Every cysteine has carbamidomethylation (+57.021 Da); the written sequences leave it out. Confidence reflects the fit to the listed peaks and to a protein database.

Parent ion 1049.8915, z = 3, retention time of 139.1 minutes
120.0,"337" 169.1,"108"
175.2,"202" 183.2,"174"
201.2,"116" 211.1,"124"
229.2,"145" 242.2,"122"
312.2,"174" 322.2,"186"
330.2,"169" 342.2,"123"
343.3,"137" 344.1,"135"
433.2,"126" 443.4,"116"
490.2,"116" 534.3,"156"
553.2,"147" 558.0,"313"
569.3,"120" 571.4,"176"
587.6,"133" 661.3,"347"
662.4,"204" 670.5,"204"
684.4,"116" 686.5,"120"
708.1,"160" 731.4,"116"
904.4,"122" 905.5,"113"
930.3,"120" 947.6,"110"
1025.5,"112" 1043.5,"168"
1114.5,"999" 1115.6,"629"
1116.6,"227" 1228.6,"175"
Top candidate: IDTLQLDNFLTTGFLDILPLNEPLEFR [fairly confident]
Mods: none
Molecular formula: C146H227N33O44
Calculated mass: 3146.6540 Da
Mass error: -0.4 ppm
Matched intensity: 63%
Bonds covered: 10 of 26
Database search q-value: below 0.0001
Precursor neutral mass: 3146.653 Da
Order taken from the database: I1-D2, D7-L10, T11-L18, P19-E22, P23-E25
Matched peaks:
175.2 y1
322.2 y2
661.3 y5
1114.5 y9
558.0 y9^2+
229.2 b2
330.2 b3
443.4 b4
571.4 b5
684.4 b6
587.6 b10^2+
433.2 y3-H2O
211.1 b2-H2O
312.2 b3-H2O
1043.5 b9-NH3
708.1 b13-H2O^2+
201.2 a2
904.4 y7 or b16^2+
120.0 imm. F
1115.6 y9 M+1

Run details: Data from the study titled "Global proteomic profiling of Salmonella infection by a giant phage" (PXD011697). Experimental condition: organism: Salmonella enterica serovar Typhimurium; material: cells; medium: M9CA medium with glucose. Enzyme used for proteolysis: trypsin. Recorded on Orbitrap Fusion Lumos. Fragment tolerance: 0.5 m/z.